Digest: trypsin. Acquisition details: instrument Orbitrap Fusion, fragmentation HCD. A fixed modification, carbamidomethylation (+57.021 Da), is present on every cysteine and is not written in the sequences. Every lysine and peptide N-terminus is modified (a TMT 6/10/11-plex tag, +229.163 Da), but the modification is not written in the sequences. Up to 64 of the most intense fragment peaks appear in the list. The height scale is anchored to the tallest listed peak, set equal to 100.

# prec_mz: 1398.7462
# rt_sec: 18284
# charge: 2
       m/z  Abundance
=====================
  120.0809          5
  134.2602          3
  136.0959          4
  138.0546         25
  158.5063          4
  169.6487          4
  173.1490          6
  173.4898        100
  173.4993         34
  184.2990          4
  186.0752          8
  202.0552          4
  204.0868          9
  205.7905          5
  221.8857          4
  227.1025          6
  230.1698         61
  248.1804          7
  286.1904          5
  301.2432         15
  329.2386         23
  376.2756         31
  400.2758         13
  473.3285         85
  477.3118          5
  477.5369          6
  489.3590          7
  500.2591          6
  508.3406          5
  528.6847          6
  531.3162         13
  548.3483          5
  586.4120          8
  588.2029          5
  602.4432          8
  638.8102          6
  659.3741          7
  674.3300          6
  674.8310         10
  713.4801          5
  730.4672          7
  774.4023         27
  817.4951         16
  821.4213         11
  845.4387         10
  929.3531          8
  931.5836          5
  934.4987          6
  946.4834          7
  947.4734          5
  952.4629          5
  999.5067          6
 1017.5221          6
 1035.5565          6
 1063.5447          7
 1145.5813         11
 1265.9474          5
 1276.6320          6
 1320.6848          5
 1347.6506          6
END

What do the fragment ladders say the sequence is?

The precursor at m/z 1398.7462 with charge 2+ has a neutral mass of 2795.478 Da.

Reading from the C-terminal end, the y series starts at water plus a proton (19.018):
y1 376.2756: +357.2578 = K(+229.16)
y2 473.3285: +97.0529 = P
y3 586.4120: +113.0835 = L/I
y5 730.4672: +144.0552 = a gap (could be G + S, in either order)
y6 817.4951: +87.0279 = S
From the final y ion to the full peptide (MH+): 1978.99 = unidentified residues

b series from the N-terminal end, starting value H+ (1.007):
b1 329.2386: +328.2313 = V with the terminal +229.16
b2 400.2758: +71.0372 = A
b3 531.3162: +131.0404 = M
b4 659.3741: +128.0579 = Q
b5 774.4023: +115.0282 = D
b6 845.4387: +71.0364 = A
b7 946.4834: +101.0447 = T
b8 1017.5221: +71.0387 = A
b9 1145.5813: +128.0592 = Q
b10 1276.6320: +131.0507 = M
b11 1347.6506: +71.0186 = A

Joining the ladders at b 1347.6506 and y 817.4951: 632.35 = unidentified residues

These steps get as far as VAMQDATAQMA[632.35]S[144.0552]LPK, leaving the gaps open. L = Leu or Ile.

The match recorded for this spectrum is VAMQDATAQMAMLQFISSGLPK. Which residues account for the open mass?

632.35 Da is MLQFI, whose residues add up to 632.336.
144.0552 Da is SG, whose residues add up to 144.053.
Calculated mass 2795.479 Da; observed 2795.478 Da.

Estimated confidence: 99%
Ion assignments: [(120.0809, "immonium F"), (230.1698, "cleaved tag"), (301.2432, "a1"), (329.2386, "b1"), (376.2756, "y1"), (400.2758, "b2"), (473.3285, "y2"), (531.3162, "b3"), (586.4120, "y3"), (659.3741, "b4"), (730.4672, "y5"), (774.4023, "b5"), (817.4951, "y6"), (845.4387, "b6"), (946.4834, "b7"), (999.5067, "b8-18"), (1017.5221, "b8"), (1145.5813, "b9"), (1276.6320, "b10"), (1347.6506, "b11")]